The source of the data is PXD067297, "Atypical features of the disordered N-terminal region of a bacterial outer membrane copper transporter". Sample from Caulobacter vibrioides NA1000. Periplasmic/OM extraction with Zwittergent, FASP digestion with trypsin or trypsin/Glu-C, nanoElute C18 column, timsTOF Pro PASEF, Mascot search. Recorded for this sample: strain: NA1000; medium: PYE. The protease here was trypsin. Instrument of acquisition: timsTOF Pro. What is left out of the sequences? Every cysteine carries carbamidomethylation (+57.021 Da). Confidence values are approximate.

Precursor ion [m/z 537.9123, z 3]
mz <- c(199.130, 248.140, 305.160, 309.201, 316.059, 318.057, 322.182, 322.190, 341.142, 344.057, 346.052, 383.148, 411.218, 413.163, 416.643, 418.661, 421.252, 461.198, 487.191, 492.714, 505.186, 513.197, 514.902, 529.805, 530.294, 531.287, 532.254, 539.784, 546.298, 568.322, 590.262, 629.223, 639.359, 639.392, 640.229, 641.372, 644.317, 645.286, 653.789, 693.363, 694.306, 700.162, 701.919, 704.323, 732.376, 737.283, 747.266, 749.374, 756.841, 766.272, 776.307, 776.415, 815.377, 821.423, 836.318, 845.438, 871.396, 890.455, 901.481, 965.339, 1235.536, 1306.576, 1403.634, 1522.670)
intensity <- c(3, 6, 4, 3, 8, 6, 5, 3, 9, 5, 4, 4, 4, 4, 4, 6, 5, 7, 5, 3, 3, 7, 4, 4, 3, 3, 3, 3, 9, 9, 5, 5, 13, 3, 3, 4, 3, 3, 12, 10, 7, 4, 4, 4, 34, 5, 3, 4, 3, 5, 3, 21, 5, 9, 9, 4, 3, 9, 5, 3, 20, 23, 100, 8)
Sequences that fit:
* AHPAGDGDDHAFVFR (confidence 99%)
Calculated monoisotopic mass: 1610.7226 Da | Error: -4.7 ppm | Share of listed intensity explained: 50% | Bond coverage: 9 of 14 | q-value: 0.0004 | Organism: Caulobacter vibrioides | Neutral mass: 1610.715 Da | Order not fixed by the main ion series: A1-H2, G5-D6, G7-D9, F14-R15
Ion assignments: 305.160: y2-NH3, 322.190: y2, 341.142: internal PAGD, 418.661: b9++, 421.252: y3, 487.191: b10++, 532.254: y9++, 568.322: y4, 639.359: y5, 645.286: y12-NH3++, 653.789: y12++, 776.415: y6, 836.318: b9, 1235.536: y11, 1306.576: y12, 1403.634: y13, 1522.670: y14-H2O